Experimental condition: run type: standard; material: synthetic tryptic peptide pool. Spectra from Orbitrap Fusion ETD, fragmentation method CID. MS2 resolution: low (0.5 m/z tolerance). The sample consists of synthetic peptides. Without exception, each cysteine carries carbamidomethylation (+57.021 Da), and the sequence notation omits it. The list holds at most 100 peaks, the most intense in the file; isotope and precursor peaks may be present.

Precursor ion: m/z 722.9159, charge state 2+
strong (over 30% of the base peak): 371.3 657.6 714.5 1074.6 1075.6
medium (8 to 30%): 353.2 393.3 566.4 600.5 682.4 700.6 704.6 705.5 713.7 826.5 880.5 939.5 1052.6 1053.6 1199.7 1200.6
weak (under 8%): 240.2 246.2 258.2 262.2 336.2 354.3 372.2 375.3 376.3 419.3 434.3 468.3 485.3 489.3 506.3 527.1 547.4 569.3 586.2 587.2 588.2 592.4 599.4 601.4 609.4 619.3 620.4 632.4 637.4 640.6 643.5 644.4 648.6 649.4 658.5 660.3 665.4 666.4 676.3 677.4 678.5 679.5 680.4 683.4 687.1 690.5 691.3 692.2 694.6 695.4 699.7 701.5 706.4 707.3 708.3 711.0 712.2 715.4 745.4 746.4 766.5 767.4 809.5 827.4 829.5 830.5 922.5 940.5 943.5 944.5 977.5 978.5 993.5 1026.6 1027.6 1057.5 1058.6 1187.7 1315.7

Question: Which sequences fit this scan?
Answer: KEIPPNFLLFNL (confident)

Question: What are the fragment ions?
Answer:
240.2	b2-H2O
246.2	y2
258.2	b2
353.2	b3-H2O
371.3	b3
372.2	b3 13C
376.3	y3-NH3
393.3	y3
468.3	b4
506.3	y4
547.4	b5-H2O
600.5	b10²⁺
619.3	y5
620.4	y5 13C
657.6	b11²⁺
679.5	b6
713.7	prec-H2O²⁺
766.5	y6
809.5	b7-NH3
826.5	b7
827.4	b7 13C
880.5	y7
922.5	b8-NH3
939.5	b8
940.5	b8 13C
977.5	y8
978.5	y8 13C
1052.6	b9
1053.6	b9 13C
1074.6	y9
1075.6	y9 13C
1187.7	y10
1199.7	b10
1200.6	b10 13C

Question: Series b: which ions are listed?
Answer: b2, b3, b4, b6, b7, b8, b9, b10 and b11.

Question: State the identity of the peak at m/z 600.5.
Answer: The signal at m/z 600.5 is annotated b10²⁺: the first 10 residues (KEIPPNFLLF), charge 2+.

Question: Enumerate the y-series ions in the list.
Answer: y2, y3, y4, y5, y6, y7, y8, y9 and y10.